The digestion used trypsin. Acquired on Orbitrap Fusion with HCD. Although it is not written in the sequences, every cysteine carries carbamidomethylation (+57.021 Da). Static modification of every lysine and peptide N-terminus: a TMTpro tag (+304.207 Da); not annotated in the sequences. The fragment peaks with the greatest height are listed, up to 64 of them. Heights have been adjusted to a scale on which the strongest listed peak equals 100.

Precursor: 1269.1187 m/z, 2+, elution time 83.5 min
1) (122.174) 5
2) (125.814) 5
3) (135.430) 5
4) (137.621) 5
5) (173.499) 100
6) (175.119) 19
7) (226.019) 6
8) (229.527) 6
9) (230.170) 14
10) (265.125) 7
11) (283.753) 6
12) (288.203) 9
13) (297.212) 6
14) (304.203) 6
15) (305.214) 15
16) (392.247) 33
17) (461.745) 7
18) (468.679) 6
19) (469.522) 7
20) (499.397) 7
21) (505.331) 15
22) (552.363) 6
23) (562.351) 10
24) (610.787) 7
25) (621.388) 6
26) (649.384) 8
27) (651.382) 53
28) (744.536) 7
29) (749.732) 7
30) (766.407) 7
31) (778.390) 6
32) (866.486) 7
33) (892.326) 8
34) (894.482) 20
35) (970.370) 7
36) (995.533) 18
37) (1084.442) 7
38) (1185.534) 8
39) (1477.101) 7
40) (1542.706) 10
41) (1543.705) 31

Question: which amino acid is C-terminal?
R, arginine.

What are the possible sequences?
  SIGSSGTTPPYCCVDLYSLR (secure)

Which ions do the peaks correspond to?
y(5): 651.382
b(1): 392.247
b(7): 894.482
y(1): 175.119
b(8): 995.533
b(2): 505.331
whole tag: 305.214
b(3): 562.351
y(12): 1542.706
y(2): 288.203
y(9): 1185.534
b(4): 649.384
y(6): 766.407
a(7): 866.486
a(4): 621.388